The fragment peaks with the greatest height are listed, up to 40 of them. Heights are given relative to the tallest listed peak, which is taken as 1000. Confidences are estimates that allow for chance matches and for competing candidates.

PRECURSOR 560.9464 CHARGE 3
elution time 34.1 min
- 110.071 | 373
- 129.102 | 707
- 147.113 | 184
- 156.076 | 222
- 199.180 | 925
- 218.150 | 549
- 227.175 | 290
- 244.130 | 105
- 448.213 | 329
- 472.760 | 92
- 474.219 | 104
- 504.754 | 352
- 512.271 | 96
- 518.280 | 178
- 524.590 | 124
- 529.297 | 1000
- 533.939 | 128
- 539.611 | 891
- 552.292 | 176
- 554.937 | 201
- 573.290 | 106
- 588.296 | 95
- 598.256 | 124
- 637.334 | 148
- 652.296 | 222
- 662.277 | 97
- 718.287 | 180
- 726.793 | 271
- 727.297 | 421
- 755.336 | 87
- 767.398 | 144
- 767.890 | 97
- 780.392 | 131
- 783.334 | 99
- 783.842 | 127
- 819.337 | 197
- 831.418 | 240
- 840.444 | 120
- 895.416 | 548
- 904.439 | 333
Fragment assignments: 819.337 [y7], 474.219 [y8++], 573.290 [y10++], 637.334 [y11++], 767.398 [y13++], 755.336 [y7-CH4SO], 539.611 [precursor-CH4SO+++], 554.937 [precursor-H2O+++]
Assignment: M[Oxidation]PYKVVKGDNNM[Oxidation]PR (prob. 0.90)
Mods: oxidation on M1 and oxidation on M12
Chemical formula: C71H117N21O22S2
Error: +3.0 ppm
Likely interfering peptide: LLDKTM[Oxidation]ADAK/2 at m/z 561.30, with 147.113 [y1], 218.150 [y2], 227.175 [b2], 652.296 [y6], 780.392 [y7], 895.416 [y8], 904.439 [b8]

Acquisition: The digestion used trypsin. For these measurements the instrument was Orbitrap Exploris 480 and fragmentation was done by HCD.